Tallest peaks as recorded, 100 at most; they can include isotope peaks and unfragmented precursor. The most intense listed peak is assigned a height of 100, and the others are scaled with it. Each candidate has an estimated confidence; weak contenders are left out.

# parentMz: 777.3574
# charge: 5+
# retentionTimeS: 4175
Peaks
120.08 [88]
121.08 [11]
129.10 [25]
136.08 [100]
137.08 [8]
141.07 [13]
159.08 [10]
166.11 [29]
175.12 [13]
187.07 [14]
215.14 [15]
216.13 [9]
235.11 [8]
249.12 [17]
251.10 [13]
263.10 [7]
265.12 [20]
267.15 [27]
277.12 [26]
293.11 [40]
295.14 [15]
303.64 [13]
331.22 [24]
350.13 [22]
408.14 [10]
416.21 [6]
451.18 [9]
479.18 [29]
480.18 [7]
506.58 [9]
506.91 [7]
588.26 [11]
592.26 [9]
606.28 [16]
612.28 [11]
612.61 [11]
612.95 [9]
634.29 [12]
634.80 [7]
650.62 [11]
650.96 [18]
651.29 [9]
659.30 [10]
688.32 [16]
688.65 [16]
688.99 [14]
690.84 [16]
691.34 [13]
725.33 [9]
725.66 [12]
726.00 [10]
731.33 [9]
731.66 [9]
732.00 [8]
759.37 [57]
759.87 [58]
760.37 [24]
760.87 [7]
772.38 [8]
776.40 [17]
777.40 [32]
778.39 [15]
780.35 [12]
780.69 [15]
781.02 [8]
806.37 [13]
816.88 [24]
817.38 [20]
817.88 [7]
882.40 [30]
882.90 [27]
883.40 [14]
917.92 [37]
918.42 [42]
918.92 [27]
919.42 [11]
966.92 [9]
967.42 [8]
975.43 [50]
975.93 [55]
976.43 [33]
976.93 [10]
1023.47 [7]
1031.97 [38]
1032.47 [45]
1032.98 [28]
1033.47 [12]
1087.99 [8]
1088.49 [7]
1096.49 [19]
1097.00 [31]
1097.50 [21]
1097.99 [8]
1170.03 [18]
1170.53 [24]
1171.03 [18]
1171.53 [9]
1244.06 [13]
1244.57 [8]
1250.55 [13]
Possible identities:
- ADYEIASKEQDFFFELDAMDHLQSFIADC[Carbamidomethyl]DRR (very strong)
Mods: carbamidomethylation on C29; Calculated monoisotopic mass: 3881.7301 Da; Precursor mass error: +5.3 ppm; Precursor neutral mass: 3881.751 Da; Order not shown by the fragments: A1-D2, A6-D11, Q23-D28, C29-D30
Fragment ions: 136.08 imm Y, 120.08 imm F, 759.87 y(12)²⁺ 13C, 759.37 y(12)²⁺, 975.93 y(16)²⁺ 13C, 975.43 y(16)²⁺, 1032.47 y(17)²⁺ 13C, 918.42 y(15)²⁺ 13C, 293.11 int YE, 1031.97 y(17)²⁺, 917.92 y(15)²⁺, 976.43 y(16)²⁺ 13C2, 1097.00 y(18)²⁺ 13C, 882.40 y(14)²⁺, 479.18 b(4), 166.11 y(2)²⁺, 1032.98 y(17)²⁺ 13C2, 882.90 y(14)²⁺ 13C, 918.92 y(15)²⁺ 13C2, 267.15 int FF-CO, 277.12 int FE, 816.88 y(13)²⁺, 331.22 y(2), 1170.53 y(19)²⁺ 13C, 760.37 y(12)²⁺ 13C2, 350.13 b(3), 1097.50 y(18)²⁺ 13C2, 265.12 int YE-CO, 817.38 y(13)²⁺ 13C, 1096.49 y(18)²⁺, 1170.03 y(19)²⁺, 1171.03 y(19)²⁺ 13C2, 650.96 y(16)³⁺ 13C, 249.12 int FE-CO, 688.65 y(17)³⁺ 13C, 690.84 y(11)²⁺, 606.28 y(4), 688.32 y(17)³⁺, 780.69 y(19)³⁺ 13C, 295.14 int FF, 883.40 y(14)²⁺ 13C2, 187.07 b(2), 688.99 y(17)³⁺ 13C2, 691.34 y(11)²⁺ 13C, 175.12 y(1), 1250.55 b(11), 303.64 y(4)²⁺, 1033.47 y(17)²⁺ 13C3, 634.29 y(10)²⁺, 780.35 y(19)³⁺, 588.26 y(4)-H2O, 650.62 y(16)³⁺, 612.61 y(15)³⁺ 13C, 612.28 y(15)³⁺, 919.42 y(15)²⁺ 13C3, 121.08 imm F 13C, 159.08 a(2), 408.14 int DYE, 976.93 y(16)²⁺ 13C3, 612.95 y(15)³⁺ 13C2, 216.13 int SK, 451.18 a(4), 731.66 y(18)³⁺ 13C, 592.26 b(5), 966.92 y(16)-NH3²⁺, 1171.53 y(19)²⁺ 13C3, 651.29 y(16)³⁺ 13C2, 731.33 y(18)³⁺, 506.58 y(12)³⁺, 967.42 y(16)-NH3²⁺ 13C, 137.08 imm Y 13C, 732.00 y(18)³⁺ 13C2, 1097.99 y(18)²⁺ 13C3, 781.02 y(19)³⁺ 13C2, 235.11 int SF, 506.91 y(12)³⁺ 13C, 760.87 y(12)²⁺ 13C3, 634.80 y(10)²⁺ 13C, 480.18 b(4) 13C, 1023.47 y(17)-NH3²⁺, 263.10 int DF, 817.88 y(13)²⁺ 13C2, 416.21 int ASKE

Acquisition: Species of origin: Homo sapiens. Experimental condition: clinical group: histologically normal; time: fetal; material: testis; extract: basic reversed-phase peptide fractionation; method: basic reversed-phase fractionation, LTQ Orbitrap Elite; fraction: 28. Digestion was done with trypsin. Tandem mass spectra were obtained by HCD.